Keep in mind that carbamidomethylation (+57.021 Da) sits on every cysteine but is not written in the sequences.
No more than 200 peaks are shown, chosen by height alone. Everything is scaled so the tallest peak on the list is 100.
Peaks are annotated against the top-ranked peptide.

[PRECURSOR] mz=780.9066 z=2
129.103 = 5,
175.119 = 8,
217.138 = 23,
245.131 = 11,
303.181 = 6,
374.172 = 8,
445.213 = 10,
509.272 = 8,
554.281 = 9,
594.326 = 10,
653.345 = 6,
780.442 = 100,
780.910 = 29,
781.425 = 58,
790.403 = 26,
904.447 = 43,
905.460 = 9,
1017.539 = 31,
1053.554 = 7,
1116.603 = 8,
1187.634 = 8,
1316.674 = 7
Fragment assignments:
m/z 904.45: y8
m/z 1017.54: y9
m/z 780.91: p++
m/z 790.40: y7
m/z 217.14: a2
m/z 245.13: b2
m/z 445.21: b4
m/z 594.33: y11++
m/z 554.28: y5
m/z 1116.60: y10
m/z 374.17: b3
m/z 1187.63: y11
m/z 509.27: y9++
m/z 175.12: y1
m/z 1316.67: y12
m/z 653.35: y6
m/z 303.18: y3
Interpretation: MLEAVLNHVNHGAR
Estimated confidence: 99%
Modifications: none
Calculated monoisotopic mass: 1559.7991 Da
Mass error: -0.3 ppm
Bond coverage: 10 of 13
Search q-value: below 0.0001
Protein match: Enoyl reductase (ER) domain-containing protein (LOC101244392, A0A3Q7HD58)
Residues whose order the peaks leave open: M1-L2, N10-H11, G12-A13

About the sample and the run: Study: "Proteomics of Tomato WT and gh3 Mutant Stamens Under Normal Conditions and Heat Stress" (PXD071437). Species: Solanum lycopersicum. The sample: strain: Micro-Tom; material: stamens from 10 mm floral buds. Proteolytic enzyme: trypsin. Spectra from Q Exactive.